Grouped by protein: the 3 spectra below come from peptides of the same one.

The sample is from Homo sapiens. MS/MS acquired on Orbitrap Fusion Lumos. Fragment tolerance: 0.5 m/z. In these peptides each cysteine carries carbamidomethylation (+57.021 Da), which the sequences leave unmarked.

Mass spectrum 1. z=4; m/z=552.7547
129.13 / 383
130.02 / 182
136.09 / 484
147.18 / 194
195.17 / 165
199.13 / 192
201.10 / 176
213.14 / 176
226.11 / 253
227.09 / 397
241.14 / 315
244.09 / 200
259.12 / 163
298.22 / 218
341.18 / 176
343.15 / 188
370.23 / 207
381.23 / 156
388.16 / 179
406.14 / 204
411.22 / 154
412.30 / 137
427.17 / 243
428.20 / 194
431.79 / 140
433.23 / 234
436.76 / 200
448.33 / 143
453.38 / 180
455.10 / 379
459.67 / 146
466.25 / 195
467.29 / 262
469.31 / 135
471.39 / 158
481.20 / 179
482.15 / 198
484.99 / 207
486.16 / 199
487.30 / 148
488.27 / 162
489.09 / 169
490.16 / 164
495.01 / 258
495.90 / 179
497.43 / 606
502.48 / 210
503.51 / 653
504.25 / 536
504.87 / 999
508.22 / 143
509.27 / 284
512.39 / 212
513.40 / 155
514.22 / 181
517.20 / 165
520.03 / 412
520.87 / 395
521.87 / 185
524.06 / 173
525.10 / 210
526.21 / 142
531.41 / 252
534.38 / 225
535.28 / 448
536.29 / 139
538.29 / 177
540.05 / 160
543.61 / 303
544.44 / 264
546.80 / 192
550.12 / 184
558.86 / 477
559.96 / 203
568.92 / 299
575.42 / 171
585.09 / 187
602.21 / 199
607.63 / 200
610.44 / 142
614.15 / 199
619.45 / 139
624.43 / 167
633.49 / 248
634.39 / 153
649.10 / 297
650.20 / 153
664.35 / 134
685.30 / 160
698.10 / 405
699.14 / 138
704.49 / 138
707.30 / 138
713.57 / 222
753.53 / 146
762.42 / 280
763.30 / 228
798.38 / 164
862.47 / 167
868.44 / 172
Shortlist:
* EEEPEAEEEEVAAKKS[+79.9663]PVK [confident]
Labelled peaks: 147.18 = y1; 343.15 = y3; 504.25 = y9^2; 568.92 = y10^2; 633.49 = y11^2; 698.10 = y12^2; 762.42 = y13^2; 259.12 = b2; 388.16 = b3; 614.15 = b5; 685.30 = b6; 129.13 = y1-H2O; 520.03 = y10-H3PO4^2; 241.14 = b2-H2O

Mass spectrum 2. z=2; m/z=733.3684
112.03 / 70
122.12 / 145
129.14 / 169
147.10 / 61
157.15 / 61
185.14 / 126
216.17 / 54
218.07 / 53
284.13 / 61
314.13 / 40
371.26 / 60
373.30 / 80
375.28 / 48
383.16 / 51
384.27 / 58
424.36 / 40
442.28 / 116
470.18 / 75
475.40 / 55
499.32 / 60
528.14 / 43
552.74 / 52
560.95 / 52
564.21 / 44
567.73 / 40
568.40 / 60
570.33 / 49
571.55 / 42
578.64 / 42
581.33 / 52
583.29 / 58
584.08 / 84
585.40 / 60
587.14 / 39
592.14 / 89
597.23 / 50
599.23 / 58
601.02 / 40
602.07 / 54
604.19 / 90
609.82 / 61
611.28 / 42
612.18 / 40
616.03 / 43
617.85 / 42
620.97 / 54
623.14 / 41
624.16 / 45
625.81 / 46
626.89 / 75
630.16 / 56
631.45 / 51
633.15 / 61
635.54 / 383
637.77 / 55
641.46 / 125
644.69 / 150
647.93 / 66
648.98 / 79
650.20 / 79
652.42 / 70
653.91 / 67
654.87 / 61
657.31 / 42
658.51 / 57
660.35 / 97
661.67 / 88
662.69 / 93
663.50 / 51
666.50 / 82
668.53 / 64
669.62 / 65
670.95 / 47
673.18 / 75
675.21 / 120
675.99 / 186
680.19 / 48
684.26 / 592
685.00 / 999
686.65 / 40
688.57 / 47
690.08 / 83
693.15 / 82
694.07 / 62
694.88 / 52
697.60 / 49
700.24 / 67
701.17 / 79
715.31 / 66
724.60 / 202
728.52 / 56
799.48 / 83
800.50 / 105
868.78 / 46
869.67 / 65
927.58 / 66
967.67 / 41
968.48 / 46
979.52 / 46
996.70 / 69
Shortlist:
* SPVSKS[+79.9663]PVEEKAK [confident]
Labelled peaks: 147.10 = y1; 218.07 = y2; 475.40 = y4; 604.19 = y5; 800.50 = y7; 641.46 = y11^2; 690.08 = y12^2; 185.14 = b2; 284.13 = b3; 371.26 = b4; 666.50 = b6; 660.35 = b12^2; 129.14 = y1-H2O; 568.40 = b6-H3PO4; 157.15 = a2; 684.26 = precursor-H3PO4^2; 724.60 = precursor-H2O^2

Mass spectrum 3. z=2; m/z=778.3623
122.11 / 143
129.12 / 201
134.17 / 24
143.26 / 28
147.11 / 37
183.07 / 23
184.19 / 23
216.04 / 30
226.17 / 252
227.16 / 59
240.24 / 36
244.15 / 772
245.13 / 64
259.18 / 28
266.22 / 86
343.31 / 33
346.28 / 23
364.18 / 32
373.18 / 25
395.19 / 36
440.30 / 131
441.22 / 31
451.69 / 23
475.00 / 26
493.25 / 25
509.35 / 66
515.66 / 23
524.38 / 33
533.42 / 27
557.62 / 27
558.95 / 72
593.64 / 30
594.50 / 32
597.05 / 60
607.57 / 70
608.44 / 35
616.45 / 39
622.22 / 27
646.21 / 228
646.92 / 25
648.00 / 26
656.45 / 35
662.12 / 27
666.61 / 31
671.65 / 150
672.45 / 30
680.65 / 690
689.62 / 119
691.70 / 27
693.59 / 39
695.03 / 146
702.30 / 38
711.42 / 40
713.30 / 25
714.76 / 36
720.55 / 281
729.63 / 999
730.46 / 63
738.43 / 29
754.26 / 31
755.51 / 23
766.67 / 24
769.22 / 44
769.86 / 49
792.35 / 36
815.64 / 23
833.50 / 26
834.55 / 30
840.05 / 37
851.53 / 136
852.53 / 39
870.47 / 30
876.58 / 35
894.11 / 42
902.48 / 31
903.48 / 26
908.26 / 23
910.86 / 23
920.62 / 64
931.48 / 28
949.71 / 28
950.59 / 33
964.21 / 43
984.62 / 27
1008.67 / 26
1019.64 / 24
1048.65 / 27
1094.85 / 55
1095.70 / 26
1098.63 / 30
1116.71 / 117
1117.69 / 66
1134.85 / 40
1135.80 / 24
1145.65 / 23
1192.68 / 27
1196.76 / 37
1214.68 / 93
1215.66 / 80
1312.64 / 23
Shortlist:
* S[+79.9663]PVEEKAKS[+79.9663]PVPK [confident]
Labelled peaks: 147.11 = y1; 244.15 = y2; 343.31 = y3; 440.30 = y4; 1192.68 = y10; 695.03 = y12^2; 364.18 = b3; 493.25 = b4; 622.22 = b5; 1116.71 = b9; 1312.64 = b11; 129.12 = y1-H2O; 226.17 = y2-H2O; 509.35 = y5-H3PO4; 1094.85 = y10-H3PO4; 266.22 = b3-H3PO4; 346.28 = b3-H2O; 395.19 = b4-H3PO4; 524.38 = b5-H3PO4; 851.53 = b8-H3PO4; 931.48 = b8-H2O; 1098.63 = b9-H2O; 1214.68 = b11-H3PO4; 646.21 = y12-H3PO4^2 or y11^2; 729.63 = precursor-H3PO4^2; 441.22 = y4 M+1; 852.53 = b8-H3PO4 M+1; 1095.70 = y10-H3PO4 M+1; 1117.69 = b9 M+1; 1215.66 = b11-H3PO4 M+1

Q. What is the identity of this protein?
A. Neurofilament medium polypeptide (NEFM, P07197).

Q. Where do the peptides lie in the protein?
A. EEEPEAEEEEVAAKKSPVK (496-514), SPVSKSPVEEKAK (667-679), SPVEEKAKSPVPK (672-684).

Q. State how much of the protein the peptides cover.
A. Sequence coverage is 4% (37 of 916 residues).